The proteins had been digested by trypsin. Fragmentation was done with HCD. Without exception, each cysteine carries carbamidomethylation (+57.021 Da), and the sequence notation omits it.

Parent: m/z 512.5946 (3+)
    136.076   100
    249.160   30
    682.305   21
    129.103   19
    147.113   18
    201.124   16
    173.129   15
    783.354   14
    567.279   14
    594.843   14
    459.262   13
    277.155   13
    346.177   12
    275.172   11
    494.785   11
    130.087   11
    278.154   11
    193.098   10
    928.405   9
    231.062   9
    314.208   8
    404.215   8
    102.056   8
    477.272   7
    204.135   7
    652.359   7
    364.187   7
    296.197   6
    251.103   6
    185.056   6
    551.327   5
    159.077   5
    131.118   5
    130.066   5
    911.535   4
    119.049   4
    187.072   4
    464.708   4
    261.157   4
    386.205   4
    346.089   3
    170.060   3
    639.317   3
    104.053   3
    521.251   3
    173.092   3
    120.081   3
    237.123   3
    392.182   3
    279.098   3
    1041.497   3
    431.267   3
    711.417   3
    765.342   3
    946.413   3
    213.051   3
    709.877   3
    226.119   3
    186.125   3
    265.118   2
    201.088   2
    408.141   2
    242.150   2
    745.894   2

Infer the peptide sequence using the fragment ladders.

The precursor at m/z 512.5946, charge 3+, has a neutral mass of 1534.762 Da.

The y ions, taken from the C-terminus, build up from water plus a proton (19.018):
y1 147.113: +128.095 = K
y2 204.135: +57.022 = G
y3 275.172: +71.037 = A
y4 404.215: +129.043 = E
y5 567.279: +163.064 = Y
y6 682.305: +115.026 = perhaps D
y7 783.354: +101.049 = T
y8 946.413: +163.059 = Y
Last y -> MH+ (whole peptide): 589.36 = an unread stretch

b series read N-terminus first; origin at a proton (1.007):
b2 277.155: +276.148 = a gap, perhaps L/I + Y
b3 364.187: +87.032 = S
b4 477.272: +113.085 = L/I

From b 477.272, y 946.413 and the neutral mass: 113.09 = L/I

That gives [gap 276.148]SLLYT[gap 115.026]YEAGK; these steps do not settle the rest. L = Leu or Ile.

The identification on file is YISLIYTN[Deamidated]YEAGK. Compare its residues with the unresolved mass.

YI accounts for the 276.148 gap (calc. 276.147).
N[Deamidated] accounts for the 115.026 gap (calc. 115.027).
Peptide mass: 1534.756 Da (calculated).

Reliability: 99%
Fragment matches: E immonium (102.056), y1-18 (129.103), y1-17 (130.087), Y immonium (136.076), y1 (147.113), EA-28 internal (173.092), IS-28 internal (173.129), y2-18 (186.125), EA internal (201.088), IS internal (201.124), y2 (204.135), YT-28 internal (237.123), a2 (249.160), N[Deamidated]Y-28 internal (251.103), YT internal (265.118), y3 (275.172), b2 (277.155), N[Deamidated]Y internal (279.098), ISL-18 internal (296.197), ISL internal (314.208), b3-18 (346.177), b3 (364.187), y4-18 (386.205), y7^2 (392.182), y4 (404.215), N[Deamidated]YE internal (408.141), b4-18 (459.262), y8-18^2 (464.708), b4 (477.272), y9-18^2 (521.251), y5 (567.279), y6 (682.305), y7-18 (765.342), y7 (783.354), y8-18 (928.405), y8 (946.413), y9-18 (1041.497)